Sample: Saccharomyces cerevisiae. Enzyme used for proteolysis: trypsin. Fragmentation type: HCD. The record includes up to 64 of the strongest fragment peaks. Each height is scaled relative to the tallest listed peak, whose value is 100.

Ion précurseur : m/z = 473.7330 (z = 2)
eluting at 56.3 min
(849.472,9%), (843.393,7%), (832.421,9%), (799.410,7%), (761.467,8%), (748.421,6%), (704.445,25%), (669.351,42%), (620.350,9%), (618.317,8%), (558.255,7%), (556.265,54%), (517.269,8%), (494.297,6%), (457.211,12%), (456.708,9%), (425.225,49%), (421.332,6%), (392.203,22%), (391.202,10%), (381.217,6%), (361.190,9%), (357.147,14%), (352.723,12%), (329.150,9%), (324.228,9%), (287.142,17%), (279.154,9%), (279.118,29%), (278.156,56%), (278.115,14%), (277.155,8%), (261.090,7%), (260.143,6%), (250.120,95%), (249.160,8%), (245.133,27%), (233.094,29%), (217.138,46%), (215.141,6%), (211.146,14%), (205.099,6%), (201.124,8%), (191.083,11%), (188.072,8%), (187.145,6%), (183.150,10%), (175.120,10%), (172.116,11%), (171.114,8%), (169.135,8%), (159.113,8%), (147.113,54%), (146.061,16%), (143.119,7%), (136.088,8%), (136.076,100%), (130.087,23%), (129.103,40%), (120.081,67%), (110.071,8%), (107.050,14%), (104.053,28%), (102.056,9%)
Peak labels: 147.113 is y1 +K; 278.156 is y2 +M; 425.225 is y3 +F; 556.265 is y4 +M; 669.351 is y5 +L; 832.421 is y6 +Y; 278.115 is b2 +NY; 391.202 is b3 +L; 129.103 is y1-H2O; 130.087 is y1-NH3; 260.143 is y2-H2O; 261.090 is b2-NH3; 250.120 is a2; 217.138 is int LM-CO; 245.133 is int LM; 249.160 is int YL-CO; 277.155 is int YL; 279.118 is int MF; 392.203 is int LMF; 104.053 is Imm-M; 120.081 is Imm-F; 136.076 is Imm-Y
Suggested sequence: NYLMFMK
Reliability: 0.99
Chemical formula: C44H67N9O10S2
Monoisotopic mass: 945.4452 Da
Mass error: +6.6 ppm
Matched intensity: 66%
Backbone bonds with an ion: 6 of 6
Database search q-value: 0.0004
From protein: Mitochondrial import inner membrane translocase subunit TIM50 (TIM50, Q02776)
Residues: 405-411
Taxon: Saccharomyces cerevisiae
Order not fixed by the main ion series: none